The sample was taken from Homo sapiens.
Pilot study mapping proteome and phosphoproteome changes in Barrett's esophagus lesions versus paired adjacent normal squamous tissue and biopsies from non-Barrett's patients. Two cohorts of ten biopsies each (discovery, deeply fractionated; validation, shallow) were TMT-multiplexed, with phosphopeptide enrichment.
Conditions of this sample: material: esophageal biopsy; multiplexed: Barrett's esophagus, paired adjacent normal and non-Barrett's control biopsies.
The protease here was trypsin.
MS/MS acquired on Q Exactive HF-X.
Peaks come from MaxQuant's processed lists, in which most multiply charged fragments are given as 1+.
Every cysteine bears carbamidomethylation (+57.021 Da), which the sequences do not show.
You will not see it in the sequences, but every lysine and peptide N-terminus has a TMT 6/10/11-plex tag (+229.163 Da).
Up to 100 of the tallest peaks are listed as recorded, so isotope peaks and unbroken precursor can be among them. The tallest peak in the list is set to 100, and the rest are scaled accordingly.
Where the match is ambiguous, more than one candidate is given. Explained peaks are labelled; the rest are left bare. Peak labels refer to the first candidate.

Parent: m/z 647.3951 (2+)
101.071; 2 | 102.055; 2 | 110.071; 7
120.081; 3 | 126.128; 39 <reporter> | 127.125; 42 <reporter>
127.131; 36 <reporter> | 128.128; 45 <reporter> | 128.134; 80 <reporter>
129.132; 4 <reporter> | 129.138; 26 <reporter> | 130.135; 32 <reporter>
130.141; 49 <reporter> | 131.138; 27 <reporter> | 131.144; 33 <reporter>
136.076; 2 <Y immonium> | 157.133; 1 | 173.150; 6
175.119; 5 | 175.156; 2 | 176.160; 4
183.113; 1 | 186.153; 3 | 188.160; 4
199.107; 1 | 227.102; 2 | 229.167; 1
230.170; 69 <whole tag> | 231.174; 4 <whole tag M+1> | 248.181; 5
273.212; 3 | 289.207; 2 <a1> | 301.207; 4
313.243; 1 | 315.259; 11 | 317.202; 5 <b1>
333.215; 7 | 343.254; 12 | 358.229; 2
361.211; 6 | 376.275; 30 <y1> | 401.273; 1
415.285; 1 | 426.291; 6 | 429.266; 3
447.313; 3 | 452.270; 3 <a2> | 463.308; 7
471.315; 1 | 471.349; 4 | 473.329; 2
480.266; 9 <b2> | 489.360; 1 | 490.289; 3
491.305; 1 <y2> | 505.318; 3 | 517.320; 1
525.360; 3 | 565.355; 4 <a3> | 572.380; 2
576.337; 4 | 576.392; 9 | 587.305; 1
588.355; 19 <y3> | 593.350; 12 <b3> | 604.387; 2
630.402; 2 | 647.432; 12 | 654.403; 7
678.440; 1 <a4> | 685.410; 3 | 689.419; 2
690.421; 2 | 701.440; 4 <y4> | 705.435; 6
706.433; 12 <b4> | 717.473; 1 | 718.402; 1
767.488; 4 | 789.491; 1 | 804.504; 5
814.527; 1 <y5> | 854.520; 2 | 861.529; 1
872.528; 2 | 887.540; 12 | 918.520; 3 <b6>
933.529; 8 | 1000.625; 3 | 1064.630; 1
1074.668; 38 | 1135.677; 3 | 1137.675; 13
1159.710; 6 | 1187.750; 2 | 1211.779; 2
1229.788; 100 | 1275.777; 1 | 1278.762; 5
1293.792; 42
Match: SYLLPDK
P(correct): 0.98
Also possible: none
Modified residues: only the fixed ones
Elemental formula: C55[13C]8H102N10[15N]2O16
Calculated monoisotopic mass: 1292.7746 Da
Precursor mass error: +0.8 ppm
Bonds covered: 6 of 6